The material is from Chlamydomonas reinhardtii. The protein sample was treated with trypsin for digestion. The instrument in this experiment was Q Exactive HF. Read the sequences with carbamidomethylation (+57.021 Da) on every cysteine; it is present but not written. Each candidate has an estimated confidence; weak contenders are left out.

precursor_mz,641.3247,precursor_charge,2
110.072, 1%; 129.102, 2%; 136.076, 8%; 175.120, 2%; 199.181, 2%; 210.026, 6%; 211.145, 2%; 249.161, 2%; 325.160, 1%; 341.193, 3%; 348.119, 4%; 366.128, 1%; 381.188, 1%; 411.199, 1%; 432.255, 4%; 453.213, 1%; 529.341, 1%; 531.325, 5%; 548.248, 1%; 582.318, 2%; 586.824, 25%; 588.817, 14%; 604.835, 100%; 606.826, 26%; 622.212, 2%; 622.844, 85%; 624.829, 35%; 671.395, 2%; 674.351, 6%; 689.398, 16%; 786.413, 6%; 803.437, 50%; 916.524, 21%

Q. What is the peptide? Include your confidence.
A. DSYLNSAVSAVR
P(correct): 99%

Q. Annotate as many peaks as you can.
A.
mz,ion
175.120,y1
432.255,y4
531.325,y5
689.398,y7
803.437,y8
916.524,y9
366.128,b3
671.395,y7-H2O
786.413,y8-NH3
348.119,b3-H2O
136.076,imm(Y)

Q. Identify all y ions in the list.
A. y1, y4, y5, y7, y8 and y9.

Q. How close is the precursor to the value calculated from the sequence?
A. m/z (calc) = 641.3253; error = -1.0 ppm.